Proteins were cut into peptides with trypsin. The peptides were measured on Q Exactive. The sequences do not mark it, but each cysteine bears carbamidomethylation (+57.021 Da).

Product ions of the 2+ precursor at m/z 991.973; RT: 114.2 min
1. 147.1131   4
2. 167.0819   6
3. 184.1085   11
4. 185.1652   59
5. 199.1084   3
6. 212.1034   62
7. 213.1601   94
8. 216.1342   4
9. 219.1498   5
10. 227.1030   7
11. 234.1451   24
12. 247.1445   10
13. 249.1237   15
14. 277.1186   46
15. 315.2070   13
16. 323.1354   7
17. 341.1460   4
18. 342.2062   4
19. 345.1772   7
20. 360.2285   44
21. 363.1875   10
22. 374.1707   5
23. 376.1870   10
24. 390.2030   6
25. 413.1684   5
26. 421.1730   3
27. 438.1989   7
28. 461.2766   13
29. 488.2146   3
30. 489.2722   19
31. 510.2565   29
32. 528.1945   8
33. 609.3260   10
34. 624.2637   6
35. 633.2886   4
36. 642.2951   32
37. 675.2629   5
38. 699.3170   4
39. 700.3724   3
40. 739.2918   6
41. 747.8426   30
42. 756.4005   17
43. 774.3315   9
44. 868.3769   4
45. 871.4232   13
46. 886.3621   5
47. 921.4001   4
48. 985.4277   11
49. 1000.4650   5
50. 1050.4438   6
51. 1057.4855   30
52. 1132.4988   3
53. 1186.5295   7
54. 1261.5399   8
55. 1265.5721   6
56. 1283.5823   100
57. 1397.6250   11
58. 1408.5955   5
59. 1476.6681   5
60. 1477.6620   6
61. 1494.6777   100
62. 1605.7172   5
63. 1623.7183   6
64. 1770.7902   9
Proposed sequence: IVFEPNPEGEDFVFESK
Chance of being right: 0.50
Could also be: LVFEPNPEGEDFVFESK (confidence 0.50)
I/L variants: identical fragment masses.
Assigned peaks (top candidate): 147.1131 y1 | 184.1085 internal-PN-28 | 185.1652 a2 | 199.1084 internal-EP-28 | 212.1034 internal-PN | 213.1601 b2 | 216.1342 y2-18 | 219.1498 internal-VF-28 | 227.1030 internal-EP | 234.1451 y2 | 247.1445 internal-VF | 249.1237 internal-FE-28 | 277.1186 internal-FE | 323.1354 internal-EPN-18 | 341.1460 internal-EPN | 345.1772 y3-18 | 360.2285 b3 | 363.1875 y3 | 374.1707 internal-FEP | 376.1870 internal-VFE | 413.1684 internal-PEGE | 438.1989 internal-EPNP | 461.2766 a4 | 488.2146 internal-FEPN | 489.2722 b4 | 510.2565 y4 | 528.1945 internal-PEGED | 609.3260 y5 | 624.2637 internal-PNPEGE | 633.2886 y11-18(2+) | 642.2951 y11(2+) | 675.2629 internal-PEGEDF | 699.3170 y12(2+) | 700.3724 b6 | 747.8426 y13(2+) | 756.4005 y6 | 871.4232 y7 | 1000.4650 y8 | 1057.4855 y9 | 1186.5295 y10 | 1265.5721 y11-18 | 1283.5823 y11 | 1397.6250 y12 | 1476.6681 y13-18 | 1477.6620 y13-17 | 1494.6777 y13 | 1605.7172 y14-18 | 1623.7183 y14 | 1770.7902 y15